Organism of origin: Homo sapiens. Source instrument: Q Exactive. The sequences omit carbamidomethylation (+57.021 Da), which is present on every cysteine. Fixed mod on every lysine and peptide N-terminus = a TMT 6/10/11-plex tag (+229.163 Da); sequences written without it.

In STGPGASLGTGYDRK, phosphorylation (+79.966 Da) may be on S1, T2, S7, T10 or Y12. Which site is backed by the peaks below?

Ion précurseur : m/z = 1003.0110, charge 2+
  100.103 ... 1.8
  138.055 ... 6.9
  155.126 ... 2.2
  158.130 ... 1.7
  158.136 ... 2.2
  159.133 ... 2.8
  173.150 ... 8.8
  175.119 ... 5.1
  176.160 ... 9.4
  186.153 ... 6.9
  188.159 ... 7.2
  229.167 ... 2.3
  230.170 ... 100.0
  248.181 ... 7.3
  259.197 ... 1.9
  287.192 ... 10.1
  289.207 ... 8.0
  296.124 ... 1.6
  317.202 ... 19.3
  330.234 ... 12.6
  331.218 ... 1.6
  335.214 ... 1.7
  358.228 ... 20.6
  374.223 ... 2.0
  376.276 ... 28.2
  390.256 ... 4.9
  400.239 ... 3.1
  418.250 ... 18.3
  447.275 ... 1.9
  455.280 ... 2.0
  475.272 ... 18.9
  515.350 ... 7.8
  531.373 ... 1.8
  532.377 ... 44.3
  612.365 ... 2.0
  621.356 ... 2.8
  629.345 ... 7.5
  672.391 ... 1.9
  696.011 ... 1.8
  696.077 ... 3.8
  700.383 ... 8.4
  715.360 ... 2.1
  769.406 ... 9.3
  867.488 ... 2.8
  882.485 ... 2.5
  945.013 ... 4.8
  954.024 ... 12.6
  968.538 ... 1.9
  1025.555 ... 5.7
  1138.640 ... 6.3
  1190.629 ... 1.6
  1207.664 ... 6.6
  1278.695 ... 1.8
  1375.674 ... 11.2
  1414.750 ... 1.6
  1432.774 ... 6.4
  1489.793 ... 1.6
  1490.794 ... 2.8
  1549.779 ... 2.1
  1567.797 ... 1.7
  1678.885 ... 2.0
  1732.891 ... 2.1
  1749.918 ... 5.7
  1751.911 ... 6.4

The location is S7: STGPGAS(ph)LGTGYDRK. Ion evidence (y6 at 968.538, y7 at 1025.555 and y8 at 1138.640) fits S7, not T10. What is seen for b2 at 418.250, b3 at 475.272 and b6 at 700.383 fits S7 and does not fit T2. What is seen for y5 at 867.488, y7 at 1025.555 and y8 at 1138.640 fits S7 and does not fit Y12.

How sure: very strong, 99%
Assignments: 230.17 (whole tag), 532.38 (y2), 376.28 (y1), 317.20 (b1), 475.27 (b3), 418.25 (b2), 954.02 (precursor-98^2+), 1375.67 (b13-98), 769.41 (b7-98), 700.38 (b6), 289.21 (a1), 515.35 (y2-17), 629.35 (b5), 1207.66 (y9-98), 1432.77 (y12-98), 1138.64 (y8), 1025.56 (y7), 390.26 (a2), 400.24 (b2-18), 1490.79 (y13-98 isotope), 867.49 (y5), 882.49 (b8-98), 968.54 (y6), 672.39 (a6), 447.28 (a3), 1278.70 (y10-98), 1489.79 (y13-98)